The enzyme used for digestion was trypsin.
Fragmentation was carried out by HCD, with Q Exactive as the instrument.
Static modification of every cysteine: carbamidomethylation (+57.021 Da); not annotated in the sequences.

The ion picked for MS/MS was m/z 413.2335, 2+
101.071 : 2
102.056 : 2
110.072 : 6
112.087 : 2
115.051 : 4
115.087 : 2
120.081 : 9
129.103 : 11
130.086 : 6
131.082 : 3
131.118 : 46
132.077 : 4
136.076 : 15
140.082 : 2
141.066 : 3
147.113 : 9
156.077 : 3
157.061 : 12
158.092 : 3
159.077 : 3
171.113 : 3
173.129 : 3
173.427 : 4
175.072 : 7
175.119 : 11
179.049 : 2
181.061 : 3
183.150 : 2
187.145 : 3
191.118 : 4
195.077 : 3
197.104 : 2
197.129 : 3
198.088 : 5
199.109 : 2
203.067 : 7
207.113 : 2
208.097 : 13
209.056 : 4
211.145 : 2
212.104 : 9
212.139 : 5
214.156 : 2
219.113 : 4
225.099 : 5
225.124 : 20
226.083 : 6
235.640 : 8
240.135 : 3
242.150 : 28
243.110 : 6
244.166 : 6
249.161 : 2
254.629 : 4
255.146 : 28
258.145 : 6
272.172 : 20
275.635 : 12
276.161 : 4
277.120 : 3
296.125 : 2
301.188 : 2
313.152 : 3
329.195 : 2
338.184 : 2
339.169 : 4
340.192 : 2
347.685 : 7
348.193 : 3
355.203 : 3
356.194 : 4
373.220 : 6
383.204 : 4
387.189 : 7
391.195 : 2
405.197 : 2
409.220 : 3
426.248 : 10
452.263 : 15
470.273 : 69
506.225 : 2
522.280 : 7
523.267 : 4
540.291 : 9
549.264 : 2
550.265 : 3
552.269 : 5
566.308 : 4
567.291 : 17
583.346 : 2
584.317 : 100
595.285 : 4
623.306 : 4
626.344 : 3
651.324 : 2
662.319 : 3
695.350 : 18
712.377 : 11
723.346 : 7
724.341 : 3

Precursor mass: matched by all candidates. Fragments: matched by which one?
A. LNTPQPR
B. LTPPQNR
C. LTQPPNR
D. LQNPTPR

Choice D, LQNPTPR.

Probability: 99%
Interpreted peaks:
- 175.119: y1+
- 272.172: y2+
- 373.220: y3+
- 470.273: y4+
- 235.640: y4++
- 584.317: y5+
- 712.377: y6+
- 242.150: b2+
- 356.194: b3+
- 158.092: y1-NH3+
- 255.146: y2-NH3+
- 452.263: y4-H2O+
- 566.308: y5-H2O+
- 567.291: y5-NH3+
- 695.350: y6-NH3+
- 347.685: y6-H2O++
- 225.124: b2-NH3+
- 338.184: b3-H2O+
- 339.169: b3-NH3+
- 214.156: a2+
- 171.113: int PT-CO
- 199.109: int PT
- 212.104: int NP
- 243.110: int QN
- 313.152: int NPT
- 101.071: imm. Q
- 112.087: imm. R-NH3